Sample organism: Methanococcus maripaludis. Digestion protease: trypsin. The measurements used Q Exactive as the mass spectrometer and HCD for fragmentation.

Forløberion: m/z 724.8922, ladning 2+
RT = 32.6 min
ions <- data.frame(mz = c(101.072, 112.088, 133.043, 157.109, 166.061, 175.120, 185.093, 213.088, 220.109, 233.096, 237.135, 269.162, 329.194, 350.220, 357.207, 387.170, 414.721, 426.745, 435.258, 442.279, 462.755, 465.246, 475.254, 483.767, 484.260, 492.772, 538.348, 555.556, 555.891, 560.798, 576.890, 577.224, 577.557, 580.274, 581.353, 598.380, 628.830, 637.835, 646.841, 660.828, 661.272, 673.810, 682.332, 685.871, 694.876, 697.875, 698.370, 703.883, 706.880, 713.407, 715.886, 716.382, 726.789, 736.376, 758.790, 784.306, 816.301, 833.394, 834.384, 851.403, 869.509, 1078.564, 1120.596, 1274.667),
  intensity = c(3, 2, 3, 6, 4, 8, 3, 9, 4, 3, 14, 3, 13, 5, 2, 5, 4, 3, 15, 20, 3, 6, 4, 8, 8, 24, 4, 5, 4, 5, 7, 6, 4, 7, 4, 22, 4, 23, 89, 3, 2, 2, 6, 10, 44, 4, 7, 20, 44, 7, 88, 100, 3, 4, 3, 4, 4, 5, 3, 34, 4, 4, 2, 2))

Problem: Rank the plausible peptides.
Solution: VHLDDRDIRPGR, very strong, 99%

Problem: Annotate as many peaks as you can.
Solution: 175.120 (y(1)), 329.194 (y(3)), 598.380 (y(5)), 713.407 (y(6)), 357.207 (y(6)(2+)), 869.509 (y(7)), 435.258 (y(7)(2+)), 492.772 (y(8)(2+)), 237.135 (b(2)), 350.220 (b(3)), 465.246 (b(4)), 580.274 (b(5)), 736.376 (b(6)), 851.403 (b(7)), 1120.596 (b(9)), 560.798 (b(9)(2+)), 1274.667 (b(11)), 637.835 (b(11)(2+)), 157.109 (y(1)-H2O), 581.353 (y(5)-NH3), 426.745 (y(7)-NH3(2+)), 483.767 (y(8)-H2O(2+)), 484.260 (y(8)-NH3(2+)), 833.394 (b(7)-H2O), 834.384 (b(7)-NH3), 628.830 (b(11)-H2O(2+)), 715.886 (precursor-H2O(2+)), 716.382 (precursor-NH3(2+)), 112.088 (Imm-R-NH3)

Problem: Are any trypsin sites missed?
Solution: Missed cleavage count: 1; located after R6.

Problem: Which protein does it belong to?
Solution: Proline--tRNA ligase (proS, Q6LZD3), residues 312 to 323.